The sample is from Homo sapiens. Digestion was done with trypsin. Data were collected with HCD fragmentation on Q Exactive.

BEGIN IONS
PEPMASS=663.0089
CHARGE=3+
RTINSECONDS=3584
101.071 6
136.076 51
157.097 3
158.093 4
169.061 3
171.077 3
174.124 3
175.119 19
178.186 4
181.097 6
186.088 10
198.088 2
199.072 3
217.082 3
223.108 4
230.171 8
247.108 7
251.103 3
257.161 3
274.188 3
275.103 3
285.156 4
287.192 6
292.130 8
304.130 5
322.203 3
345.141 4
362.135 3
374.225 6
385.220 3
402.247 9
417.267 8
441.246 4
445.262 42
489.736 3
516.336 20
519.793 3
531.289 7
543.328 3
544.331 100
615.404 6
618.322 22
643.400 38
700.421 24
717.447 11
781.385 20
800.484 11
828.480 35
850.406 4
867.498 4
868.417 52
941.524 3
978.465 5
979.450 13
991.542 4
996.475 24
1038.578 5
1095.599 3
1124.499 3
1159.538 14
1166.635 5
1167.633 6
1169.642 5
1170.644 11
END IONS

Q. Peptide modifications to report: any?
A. Yes, the peptide bears a TMT 6/10/11-plex tag on the N-terminus.

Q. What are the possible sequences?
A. (tmt)-GSAVVGQYQSYSEQVR
Confidence in the match: near certain, 99%

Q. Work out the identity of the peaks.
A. 175.119 -> y1; 274.188 -> y2; 402.247 -> y3; 531.289 -> y4; 618.322 -> y5; 781.385 -> y6; 868.417 -> y7; 996.475 -> y8; 1159.538 -> y9; 287.192 -> b1; 374.225 -> b2; 445.262 -> b3; 544.331 -> b4; 643.400 -> b5; 700.421 -> b6; 828.480 -> b7; 991.542 -> b8; 158.093 -> y1-NH3; 257.161 -> y2-NH3; 385.220 -> y3-NH3; 850.406 -> y7-H2O; 978.465 -> y8-H2O; 979.450 -> y8-NH3; 489.736 -> y8-H2O 2+; 417.267 -> a3; 516.336 -> a4; 615.404 -> a5; 800.484 -> a7; 157.097 -> VG internal; 186.088 -> GQ internal; 199.072 -> SE-H2O internal; 217.082 -> SE internal; 223.108 -> SY-CO internal; 251.103 -> SY internal; 285.156 -> VGQ internal; 292.130 -> QY internal; 345.141 -> SEQ internal; 101.071 -> imm Q; 136.076 -> imm Y; 230.171 -> whole tag

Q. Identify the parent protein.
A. GDH/6PGL endoplasmic bifunctional protein (H6PD, O95479), residues 306 to 321.

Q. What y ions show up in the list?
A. y1, y2, y3, y4, y5, y6, y7, y8 and y9.